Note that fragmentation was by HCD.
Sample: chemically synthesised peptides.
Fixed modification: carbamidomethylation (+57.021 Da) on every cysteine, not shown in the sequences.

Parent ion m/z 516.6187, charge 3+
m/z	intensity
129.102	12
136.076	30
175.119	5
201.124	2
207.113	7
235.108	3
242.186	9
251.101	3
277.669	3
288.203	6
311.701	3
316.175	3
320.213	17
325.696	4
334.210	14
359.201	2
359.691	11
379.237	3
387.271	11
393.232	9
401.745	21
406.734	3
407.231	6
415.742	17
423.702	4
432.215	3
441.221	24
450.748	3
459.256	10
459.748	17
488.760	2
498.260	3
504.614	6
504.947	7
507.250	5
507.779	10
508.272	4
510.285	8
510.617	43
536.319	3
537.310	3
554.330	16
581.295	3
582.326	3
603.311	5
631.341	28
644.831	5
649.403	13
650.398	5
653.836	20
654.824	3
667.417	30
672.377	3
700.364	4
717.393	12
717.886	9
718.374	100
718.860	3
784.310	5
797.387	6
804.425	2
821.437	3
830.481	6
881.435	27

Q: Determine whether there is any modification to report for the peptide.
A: No, none.

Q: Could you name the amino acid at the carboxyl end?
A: The residue is arginine (R).

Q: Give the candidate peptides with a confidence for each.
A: LKTPNIYSDEVLR
Probability: 0.99

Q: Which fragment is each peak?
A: 175.119: y1+, 288.203: y2+, 387.271: y3+, 631.341: y5+, 316.175: y5++, 718.374: y6+, 359.691: y6++, 881.435: y7+, 441.221: y7++, 603.311: y10++, 653.836: y11++, 717.886: y12++, 242.186: b2+, 554.330: b5+, 277.669: b5++, 667.417: b6+, 334.210: b6++, 830.481: b7+, 415.742: b7++, 459.256: b8++, 581.295: b10++, 700.364: y6-H2O+, 432.215: y7-H2O++, 488.760: y8-H2O++, 644.831: y11-H2O++, 536.319: b5-H2O+, 537.310: b5-NH3+, 649.403: b6-H2O+, 325.696: b6-NH3++, 406.734: b7-H2O++, 407.231: b7-NH3++, 450.748: b8-NH3++, 510.617: prec-H2O+++, 251.101: int. YS, 136.076: imm Y

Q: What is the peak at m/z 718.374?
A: m/z 718.374 is identified as y6+, representing the last 6 residues (SDEVLR), charge 1+.

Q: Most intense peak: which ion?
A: m/z 718.374 corresponds to y6+, i.e. the last 6 residues (SDEVLR), charge 1+.

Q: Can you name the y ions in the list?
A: y1, y2, y3, y5, y6, y7, y10, y11 and y12.